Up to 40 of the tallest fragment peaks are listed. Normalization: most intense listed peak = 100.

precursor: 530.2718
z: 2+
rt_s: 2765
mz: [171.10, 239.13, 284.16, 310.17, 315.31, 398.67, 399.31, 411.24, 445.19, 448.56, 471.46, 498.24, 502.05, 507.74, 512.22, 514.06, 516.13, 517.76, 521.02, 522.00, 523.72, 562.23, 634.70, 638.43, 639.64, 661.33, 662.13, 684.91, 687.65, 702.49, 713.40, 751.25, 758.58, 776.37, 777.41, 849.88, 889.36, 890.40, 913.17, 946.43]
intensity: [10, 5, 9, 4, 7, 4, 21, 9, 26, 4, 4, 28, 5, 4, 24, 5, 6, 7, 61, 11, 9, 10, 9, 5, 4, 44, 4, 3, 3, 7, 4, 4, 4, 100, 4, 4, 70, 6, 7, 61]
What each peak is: {"171.10": "b2", "284.16": "b3", "310.17": "y2", "399.31": "b4", "411.24": "y3", "445.19": "y7++", "498.24": "y4", "521.02": "p-H2O++", "562.23": "b5", "661.33": "y5", "662.13": "y5 iso1", "776.37": "y6", "777.41": "y6 iso1", "889.36": "y7", "890.40": "y7 iso1", "946.43": "y8"}
Candidate sequences:
1) LGLDYSTYK [near certain]
Modified residues: none | Share of listed intensity explained: 76% | Cleavages seen: 7 of 8 | Source protein: N-acetylmuramoyl-L-alanine amidase (SAMN02745229_02249, A0A1M5ZFY1) | Taxon: Butyrivibrio fibrisolvens

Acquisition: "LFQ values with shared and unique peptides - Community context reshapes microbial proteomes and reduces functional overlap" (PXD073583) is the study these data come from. The sample: medium: YCFA medium. For digestion, trypsin was used. The fragmentation method was CID. Low-resolution MS/MS; allow 0.5 m/z on fragment masses.